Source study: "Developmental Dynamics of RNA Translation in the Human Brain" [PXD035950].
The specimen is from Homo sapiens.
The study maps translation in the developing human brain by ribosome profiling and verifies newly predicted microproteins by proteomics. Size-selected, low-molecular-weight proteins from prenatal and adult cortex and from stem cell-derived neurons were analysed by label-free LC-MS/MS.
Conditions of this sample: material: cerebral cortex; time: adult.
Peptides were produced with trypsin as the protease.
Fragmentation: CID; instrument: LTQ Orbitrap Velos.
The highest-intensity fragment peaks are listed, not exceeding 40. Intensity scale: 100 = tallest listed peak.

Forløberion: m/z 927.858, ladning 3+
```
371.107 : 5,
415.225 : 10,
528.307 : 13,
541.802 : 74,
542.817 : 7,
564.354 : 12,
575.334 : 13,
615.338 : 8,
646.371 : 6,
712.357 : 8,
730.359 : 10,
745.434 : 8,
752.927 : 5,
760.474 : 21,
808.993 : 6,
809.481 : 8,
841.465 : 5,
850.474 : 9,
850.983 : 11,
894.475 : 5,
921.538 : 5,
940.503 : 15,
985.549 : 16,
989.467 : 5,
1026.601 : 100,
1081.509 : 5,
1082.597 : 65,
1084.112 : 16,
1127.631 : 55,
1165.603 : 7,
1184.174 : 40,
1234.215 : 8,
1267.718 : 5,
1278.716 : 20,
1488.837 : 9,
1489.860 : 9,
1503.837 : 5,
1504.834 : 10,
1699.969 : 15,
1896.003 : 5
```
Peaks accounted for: 415.225 is b4, 528.307 is b5, 541.802 is y10^2, 564.354 is int(PIPGAK), 575.334 is y5, 615.338 is b6, 646.371 is y6, 712.357 is b7-18, 730.359 is b7, 808.993 is y15^2, 841.465 is b17-18^2, 850.474 is b17^2, 850.983 is b17^2+i, 921.538 is y18^2, 940.503 is b9, 985.549 is y9, 1026.601 is y20^2, 1082.597 is y10, 1084.112 is y21^2, 1127.631 is y22^2, 1165.603 is b12, 1184.174 is y23^2, 1278.716 is y12, 1488.837 is y14, 1503.837 is b15, 1699.969 is b17
Best candidate: SN[+0.9840]LVISDPIPGAKPLPVPPELAPFVGR (prob. 0.85)
Modified residues: deamidation on N2
Monoisotopic mass: 2780.5477 Da
Explained intensity: 84%
Bonds covered: 12 of 26
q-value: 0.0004
Taxon: Homo sapiens
Precursor neutral mass: 2780.552 Da
Order taken from the database: S1-V4, P8-I9, P10-A12, P14-L15, P16-V17, P19-L21, P23-R27